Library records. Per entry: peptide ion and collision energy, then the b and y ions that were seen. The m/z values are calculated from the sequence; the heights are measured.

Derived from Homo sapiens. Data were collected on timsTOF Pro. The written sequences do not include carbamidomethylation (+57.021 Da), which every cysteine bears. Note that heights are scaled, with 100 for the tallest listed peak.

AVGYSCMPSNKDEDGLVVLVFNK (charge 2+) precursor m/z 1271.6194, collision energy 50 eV
(391.198 86) "b4"
(408.224 85) "y3"
(620.377 50) "y5"
(638.260 85) "b6"
(719.445 100) "y6"
(769.301 56) "b7"
(818.513 58) "y7"

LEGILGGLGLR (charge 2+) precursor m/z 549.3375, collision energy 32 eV
(243.134 30) "b2"
(300.155 19) "b3"
(345.224 14) "y3"
(413.239 19) "b4"
(515.330 57) "y5"
(572.352 100) "y6"
(685.436 59) "y7"
(798.520 19) "y8"
(810.472 20) "b9"
(855.541 71) "y9"
(984.584 7) "y10"

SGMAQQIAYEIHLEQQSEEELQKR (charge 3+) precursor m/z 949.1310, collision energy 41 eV
(475.197 37) "b5"
(603.255 37) "b6"
(637.820 100) "y10^2"
(716.340 43) "b7"
(802.442 45) "y6"
(827.413 12) "y13^2"
(931.484 34) "y7"
(948.477 55) "y15^2"
(950.440 74) "b9"
(1018.516 19) "y8"
(1030.008 42) "y16^2"
(1065.527 66) "y17^2"
(1079.483 31) "b10"
(1122.069 5) "y18^2"
(1146.575 53) "y9"
(1186.098 43) "y19^2"
(1250.127 48) "y20^2"
(1653.819 31) "y13"

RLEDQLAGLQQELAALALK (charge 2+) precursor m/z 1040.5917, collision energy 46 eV
(642.321 31) "b5"
(755.405 100) "b6"
(826.442 63) "b7"
(883.463 43) "b8"
(1566.921 38) "y15"

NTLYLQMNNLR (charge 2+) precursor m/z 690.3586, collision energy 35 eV
(329.182 25) "b3"
(516.289 19) "y4"
(605.329 27) "b5"
(647.329 33) "y5"
(775.388 52) "y6"
(888.472 40) "y7"
(1051.535 100) "y8"
(1164.619 42) "y9"

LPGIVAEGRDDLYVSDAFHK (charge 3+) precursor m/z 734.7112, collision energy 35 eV
(268.166 11) "b3"
(284.172 45) "y2"
(381.250 42) "b4"
(431.240 86) "y3"
(480.318 83) "b5"
(483.738 65) "y8^2"
(502.277 94) "y4"
(562.291 48) "b11^2"
(617.304 27) "y5"
(618.833 37) "b12^2"
(655.307 65) "y11^2"
(680.398 75) "b7"
(700.364 47) "b13^2"
(704.336 57) "y6"
(733.357 44) "y12^2"
(737.419 5) "b8"
(749.899 43) "b14^2"
(761.868 62) "y13^2"
(793.415 59) "b15^2"
(803.405 19) "y7"
(826.389 64) "y14^2"
(861.908 95) "y15^2"
(886.447 47) "b17^2"
(911.442 100) "y16^2"
(959.981 17) "b18^2"
(966.468 25) "y8"
(967.984 47) "y17^2"
(996.495 71) "y18^2"
(1045.021 61) "y19^2"
(1079.552 35) "y9"
(1309.606 12) "y11"

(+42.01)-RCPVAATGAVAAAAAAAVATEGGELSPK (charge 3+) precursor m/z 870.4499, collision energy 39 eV
(544.285 91) "y11^2"
(792.915 100) "y18^2"
(897.470 85) "b20^2"
(988.495 78) "y10"
(990.502 39) "b22^2"
(1077.574 97) "y25^2"
(1096.557 82) "b11"
(1126.100 88) "y26^2"